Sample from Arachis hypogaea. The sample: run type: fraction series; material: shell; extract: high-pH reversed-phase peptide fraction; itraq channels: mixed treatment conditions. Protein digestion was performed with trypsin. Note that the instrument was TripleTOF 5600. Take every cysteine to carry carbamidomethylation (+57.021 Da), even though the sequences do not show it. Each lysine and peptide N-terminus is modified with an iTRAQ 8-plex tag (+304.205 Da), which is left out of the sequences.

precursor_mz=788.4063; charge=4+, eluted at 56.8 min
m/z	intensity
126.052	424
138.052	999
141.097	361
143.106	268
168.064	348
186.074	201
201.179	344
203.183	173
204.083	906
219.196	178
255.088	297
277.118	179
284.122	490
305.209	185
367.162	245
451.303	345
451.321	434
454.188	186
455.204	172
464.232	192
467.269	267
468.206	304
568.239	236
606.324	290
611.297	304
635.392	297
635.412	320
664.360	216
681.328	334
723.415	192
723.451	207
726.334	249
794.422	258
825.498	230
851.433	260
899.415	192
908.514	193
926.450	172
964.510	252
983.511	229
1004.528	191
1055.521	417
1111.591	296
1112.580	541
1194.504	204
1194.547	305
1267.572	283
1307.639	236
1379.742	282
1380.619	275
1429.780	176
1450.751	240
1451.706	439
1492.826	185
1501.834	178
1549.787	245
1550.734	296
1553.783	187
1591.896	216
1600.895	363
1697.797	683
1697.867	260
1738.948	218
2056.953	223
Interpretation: EHGHAGEVWFGADVMEVVASWTK, possible, 60%
Precursor neutral mass: 3149.596 Da
Fragment matches: b13 (1697.797); y1 (451.321); b9 (1307.639); b16 (2056.953)